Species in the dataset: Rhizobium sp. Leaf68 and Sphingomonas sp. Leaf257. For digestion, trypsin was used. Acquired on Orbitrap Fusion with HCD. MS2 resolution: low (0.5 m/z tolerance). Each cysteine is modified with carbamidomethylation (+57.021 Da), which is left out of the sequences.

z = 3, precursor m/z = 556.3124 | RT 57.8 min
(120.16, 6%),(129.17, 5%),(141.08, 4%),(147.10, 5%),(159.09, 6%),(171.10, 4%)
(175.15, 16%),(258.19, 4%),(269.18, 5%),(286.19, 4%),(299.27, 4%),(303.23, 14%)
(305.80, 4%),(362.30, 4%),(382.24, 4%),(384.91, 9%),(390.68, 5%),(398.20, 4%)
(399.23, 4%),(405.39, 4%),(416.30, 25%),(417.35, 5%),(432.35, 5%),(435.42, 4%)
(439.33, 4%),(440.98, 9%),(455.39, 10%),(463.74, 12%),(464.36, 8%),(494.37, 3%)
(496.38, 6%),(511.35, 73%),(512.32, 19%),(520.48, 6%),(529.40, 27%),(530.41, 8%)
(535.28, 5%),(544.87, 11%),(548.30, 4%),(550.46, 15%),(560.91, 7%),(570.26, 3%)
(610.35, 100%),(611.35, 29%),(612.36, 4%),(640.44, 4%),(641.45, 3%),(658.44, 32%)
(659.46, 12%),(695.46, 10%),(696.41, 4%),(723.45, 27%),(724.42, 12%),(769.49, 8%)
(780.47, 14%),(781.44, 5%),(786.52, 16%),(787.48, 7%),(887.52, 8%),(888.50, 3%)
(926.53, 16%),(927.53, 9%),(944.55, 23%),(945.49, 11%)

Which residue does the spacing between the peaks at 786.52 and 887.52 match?
Here the gap is 101.00, a match for threonine (T) with its residue mass of 101.05.

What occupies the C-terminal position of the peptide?
R = arginine.

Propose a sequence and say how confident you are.
RAAPDVIGTQELLQR
P(correct): 99%

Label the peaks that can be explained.
129.17  a1
175.15  y1
286.19  y2-NH3
299.27  b3
303.23  y2
305.80  b6 2+
362.30  b7 2+
390.68  b8 2+
399.23  y3-NH3
416.30  y3
417.35  y3 13C
463.74  y8-H2O 2+
494.37  b5-NH3
511.35  b5 or y4-H2O
529.40  y4
530.41  y4 13C
550.46  precursor-H2O 3+
610.35  b6
611.35  b6 13C
640.44  y5-H2O
658.44  y5
659.46  y5 13C
723.45  b7
724.42  b7 13C
769.49  y6-NH3
780.47  b8
781.44  b8 13C
786.52  y6
787.48  y6 13C
887.52  y7
888.50  y7 13C
926.53  y8-H2O
927.53  y8-H2O 13C
944.55  y8
945.49  y8 13C

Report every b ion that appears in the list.
b3, b6, b7 and b8.

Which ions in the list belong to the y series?
y1, y2, y3, y4, y5, y6, y7 and y8.

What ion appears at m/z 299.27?
The identity of the m/z 299.27 peak is b3: the first 3 residues (RAA), charge 1+.